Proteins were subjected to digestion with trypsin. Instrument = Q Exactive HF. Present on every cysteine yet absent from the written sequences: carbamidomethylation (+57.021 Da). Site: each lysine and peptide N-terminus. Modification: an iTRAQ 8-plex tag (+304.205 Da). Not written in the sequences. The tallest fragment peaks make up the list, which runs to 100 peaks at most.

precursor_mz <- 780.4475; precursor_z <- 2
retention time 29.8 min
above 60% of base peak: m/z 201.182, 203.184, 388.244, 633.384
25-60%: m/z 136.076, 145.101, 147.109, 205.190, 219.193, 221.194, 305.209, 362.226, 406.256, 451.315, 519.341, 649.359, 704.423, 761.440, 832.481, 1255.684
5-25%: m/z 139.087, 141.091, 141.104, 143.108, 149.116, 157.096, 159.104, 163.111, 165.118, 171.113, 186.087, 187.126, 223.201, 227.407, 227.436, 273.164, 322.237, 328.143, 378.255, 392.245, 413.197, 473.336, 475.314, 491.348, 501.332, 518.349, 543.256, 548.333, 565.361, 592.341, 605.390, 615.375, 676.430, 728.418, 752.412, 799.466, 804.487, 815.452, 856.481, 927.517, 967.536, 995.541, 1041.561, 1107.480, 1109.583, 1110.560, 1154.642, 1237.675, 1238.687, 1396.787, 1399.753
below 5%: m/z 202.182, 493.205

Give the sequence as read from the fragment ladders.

The precursor sits at m/z 780.4475 with charge 2+, so the neutral mass is 1558.880 Da.

y series, C-terminal end first, starting from the mass of water plus a proton (19.018):
y1 451.315: +432.297 = K(+304.21)
y2 565.361: +114.046 = N
y3 728.418: +163.057 = Y
y4 799.466: +71.048 = A
y5 856.481: +57.015 = G
y6 927.517: +71.036 = A
y7 1041.561: +114.044 = N
y8 1154.642: +113.081 = L/I
Intact peptide (MH+) less the final y ion: 405.25 = T with the terminal +304.21

The b-ion series, read from the N-terminus, with a start of 1.007 (one proton):
b1 406.256: +405.249 = T with the terminal +304.21
b2 519.341: +113.085 = L/I
b3 633.384: +114.043 = N
b4 704.423: +71.039 = A
b5 761.440: +57.017 = G
b6 832.481: +71.041 = A
b7 995.541: +163.060 = Y
b8 1109.583: +114.042 = N
Whole peptide (MH+, less water) minus the last b ion: 432.29 = K(+304.21)

This spectrum was matched to TLNAGAYNK, which has a computed mass of 1558.893 Da. Telling L from I takes more than these masses.

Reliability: 99%
Ions assigned: 451.315 (y1); 565.361 (y2); 728.418 (y3); 799.466 (y4); 856.481 (y5); 927.517 (y6); 1041.561 (y7); 1154.642 (y8); 406.256 (b1); 519.341 (b2); 633.384 (b3); 704.423 (b4); 761.440 (b5); 832.481 (b6); 995.541 (b7); 1109.583 (b8); 548.333 (y2-NH3); 501.332 (b2-H2O); 615.375 (b3-H2O); 815.452 (b6-NH3); 491.348 (a2); 605.390 (a3); 676.430 (a4); 804.487 (a6); 136.076 (imm Y); 305.209 (whole tag)